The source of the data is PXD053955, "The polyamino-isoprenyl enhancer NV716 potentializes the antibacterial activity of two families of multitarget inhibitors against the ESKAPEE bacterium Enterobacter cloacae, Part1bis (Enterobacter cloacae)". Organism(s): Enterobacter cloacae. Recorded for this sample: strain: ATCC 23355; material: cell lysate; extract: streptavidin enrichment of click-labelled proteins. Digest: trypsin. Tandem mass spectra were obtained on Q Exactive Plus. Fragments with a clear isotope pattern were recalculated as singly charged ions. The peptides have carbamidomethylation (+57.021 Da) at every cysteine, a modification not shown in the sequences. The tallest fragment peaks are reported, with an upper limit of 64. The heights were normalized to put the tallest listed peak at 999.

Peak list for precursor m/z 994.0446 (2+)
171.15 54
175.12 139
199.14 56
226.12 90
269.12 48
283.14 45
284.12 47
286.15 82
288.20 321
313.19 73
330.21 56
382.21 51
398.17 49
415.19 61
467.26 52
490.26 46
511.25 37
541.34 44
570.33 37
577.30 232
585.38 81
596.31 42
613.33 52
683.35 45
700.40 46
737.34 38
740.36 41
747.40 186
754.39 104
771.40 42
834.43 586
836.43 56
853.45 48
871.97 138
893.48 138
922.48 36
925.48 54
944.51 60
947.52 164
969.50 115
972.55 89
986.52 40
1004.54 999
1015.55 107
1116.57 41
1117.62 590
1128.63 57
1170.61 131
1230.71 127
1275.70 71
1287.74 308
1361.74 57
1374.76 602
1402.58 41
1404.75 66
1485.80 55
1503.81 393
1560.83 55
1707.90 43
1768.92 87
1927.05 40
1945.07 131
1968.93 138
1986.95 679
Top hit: no reliable match